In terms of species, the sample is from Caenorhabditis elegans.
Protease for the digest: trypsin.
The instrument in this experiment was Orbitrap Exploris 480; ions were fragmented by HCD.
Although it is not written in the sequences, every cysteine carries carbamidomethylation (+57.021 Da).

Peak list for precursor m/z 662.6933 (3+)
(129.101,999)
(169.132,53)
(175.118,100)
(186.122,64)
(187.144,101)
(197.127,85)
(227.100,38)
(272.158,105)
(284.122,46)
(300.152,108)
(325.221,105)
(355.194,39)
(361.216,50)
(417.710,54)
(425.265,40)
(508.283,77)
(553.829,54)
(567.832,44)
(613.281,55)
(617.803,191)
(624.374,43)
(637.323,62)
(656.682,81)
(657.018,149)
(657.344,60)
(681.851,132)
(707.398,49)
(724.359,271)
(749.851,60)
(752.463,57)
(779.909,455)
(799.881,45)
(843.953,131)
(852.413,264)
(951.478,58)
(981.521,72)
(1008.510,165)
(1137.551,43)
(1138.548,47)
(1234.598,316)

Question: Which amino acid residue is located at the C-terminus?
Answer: R, arginine.

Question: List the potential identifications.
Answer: (ac)-SGLKPVKPEGVQSEFSVR, very strong

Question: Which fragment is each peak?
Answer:
- 169.132: internal PV-CO
- 175.118: y_1
- 197.127: internal PV
- 227.100: internal PE
- 272.158: a_3
- 284.122: internal PEG
- 300.152: b_3
- 325.221: internal KPV
- 355.194: internal KPE
- 361.216: y_3
- 417.710: y_7-H2O++
- 425.265: b_8++
- 508.283: y_4
- 567.832: b_11++
- 617.803: y_11++
- 624.374: b_6
- 637.323: y_5
- 656.682: precursor-H2O+++
- 657.018: precursor-NH3+++
- 681.851: y_12++
- 724.359: y_6
- 752.463: b_7
- 779.909: y_14++
- 843.953: y_15++
- 852.413: y_7
- 951.478: y_8
- 1008.510: y_9
- 1137.551: y_10
- 1138.548: y_10 13C
- 1234.598: y_11